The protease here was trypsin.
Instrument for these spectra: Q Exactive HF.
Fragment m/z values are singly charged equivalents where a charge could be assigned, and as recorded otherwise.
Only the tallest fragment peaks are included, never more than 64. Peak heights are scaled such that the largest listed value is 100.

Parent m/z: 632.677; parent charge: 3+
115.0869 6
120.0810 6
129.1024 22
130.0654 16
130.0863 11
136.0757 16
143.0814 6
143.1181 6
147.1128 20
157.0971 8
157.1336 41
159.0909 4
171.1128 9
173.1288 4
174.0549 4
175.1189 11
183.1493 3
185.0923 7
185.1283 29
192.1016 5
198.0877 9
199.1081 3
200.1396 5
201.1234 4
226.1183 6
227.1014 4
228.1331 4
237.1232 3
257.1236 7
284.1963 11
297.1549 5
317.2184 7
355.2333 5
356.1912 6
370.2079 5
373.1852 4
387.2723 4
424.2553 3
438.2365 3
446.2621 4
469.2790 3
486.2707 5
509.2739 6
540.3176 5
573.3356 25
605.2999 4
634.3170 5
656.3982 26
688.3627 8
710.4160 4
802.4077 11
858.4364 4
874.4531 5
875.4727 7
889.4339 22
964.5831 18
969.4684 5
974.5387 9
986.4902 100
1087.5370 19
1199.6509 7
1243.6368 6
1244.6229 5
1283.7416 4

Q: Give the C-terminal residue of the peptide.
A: That is arginine (R).

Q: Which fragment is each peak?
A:
y_9	986.49
a_2	157.13
b_2	185.13
y_5	573.34
y_8	889.43
int(GV-28)	129.10
y_10	1087.54
y_1	175.12
b_3	284.20
y_7	802.41
int(VA)	171.11
y_6	688.36
int(GV)	157.10
int(PS)	185.09
int(AAN)	257.12
y_12	1243.64
int(AA-28)	115.09
int(VA-28)	143.12
int(VAAN)	356.19
int(AA)	143.08
b_6	540.32
b_4	355.23
y_9-17	969.47
int(NI-28)	200.14
int(AANI)	370.21
b_8	710.42
int(NI)	228.13
int(VT)	201.12
y_3	387.27
int(VT-28)	173.13
int(TP)	199.11

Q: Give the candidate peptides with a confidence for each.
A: AIVAANIGVTPSNDGEVIR
Certainty: almost certain
Could also be: n/a